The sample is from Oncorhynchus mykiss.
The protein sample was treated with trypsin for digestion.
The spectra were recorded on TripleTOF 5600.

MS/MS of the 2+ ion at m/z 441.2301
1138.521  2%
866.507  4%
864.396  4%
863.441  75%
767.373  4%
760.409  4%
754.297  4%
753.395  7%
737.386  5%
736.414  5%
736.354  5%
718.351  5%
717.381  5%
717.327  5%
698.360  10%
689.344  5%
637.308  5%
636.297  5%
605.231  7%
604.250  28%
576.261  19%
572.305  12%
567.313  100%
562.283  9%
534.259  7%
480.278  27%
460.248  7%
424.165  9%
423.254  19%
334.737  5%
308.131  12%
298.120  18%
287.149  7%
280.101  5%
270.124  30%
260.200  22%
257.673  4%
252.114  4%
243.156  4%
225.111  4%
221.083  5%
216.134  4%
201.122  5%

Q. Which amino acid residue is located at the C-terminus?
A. Residue: lysine (K).

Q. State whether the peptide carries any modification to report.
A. None.

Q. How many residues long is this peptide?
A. Residue count: 7.

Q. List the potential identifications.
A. QWSGYLK
How sure: 99%
Next best: none

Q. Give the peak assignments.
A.
ion	m/z
y2	260.20
y3	423.25
y4	480.28
y5	567.31
y6	753.40
y6-NH3	736.35
b2-NH3	298.12
b5-H2O	604.25
b5-NH3	605.23
b6-H2O	717.33
a2	287.15

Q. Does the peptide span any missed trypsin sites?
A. No missed sites.

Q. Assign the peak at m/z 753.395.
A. m/z 753.395 corresponds to y6, i.e. the last 6 residues (WSGYLK), charge 1+.